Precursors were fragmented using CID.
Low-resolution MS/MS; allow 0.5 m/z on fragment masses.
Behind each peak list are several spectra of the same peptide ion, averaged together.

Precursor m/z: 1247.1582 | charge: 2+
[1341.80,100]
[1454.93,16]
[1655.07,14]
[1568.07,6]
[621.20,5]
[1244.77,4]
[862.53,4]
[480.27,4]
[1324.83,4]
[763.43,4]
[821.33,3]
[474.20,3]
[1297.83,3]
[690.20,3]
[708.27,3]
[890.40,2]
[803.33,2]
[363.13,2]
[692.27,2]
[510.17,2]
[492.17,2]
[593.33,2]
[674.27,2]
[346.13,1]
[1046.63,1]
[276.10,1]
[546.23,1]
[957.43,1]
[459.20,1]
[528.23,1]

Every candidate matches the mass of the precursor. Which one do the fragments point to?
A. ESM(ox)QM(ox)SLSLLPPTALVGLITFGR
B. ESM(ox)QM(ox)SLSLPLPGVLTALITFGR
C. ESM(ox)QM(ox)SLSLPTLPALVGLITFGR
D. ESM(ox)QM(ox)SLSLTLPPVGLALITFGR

Result: A, ESM(ox)QM(ox)SLSLLPPTALVGLITFGR. Number of matched b and y ions: 11 for A, 7 for B, 9 for C and 9 for D.

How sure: 0.99
What each peak is: y(4) at 480.27; y(5) at 593.33; y(7) at 763.43; y(8) at 862.53; y(10) at 1046.63; y(12) at 1244.77; y(13) at 1341.80; y(14) at 1454.93; y(15) at 1568.07; y(16) at 1655.07; b(4) at 492.17; y(13)-NH3 at 1324.83; b(3)-H2O at 346.13; b(4)-H2O at 474.20; b(5)-H2O at 621.20; b(6)-H2O at 708.27; b(7)-H2O at 821.33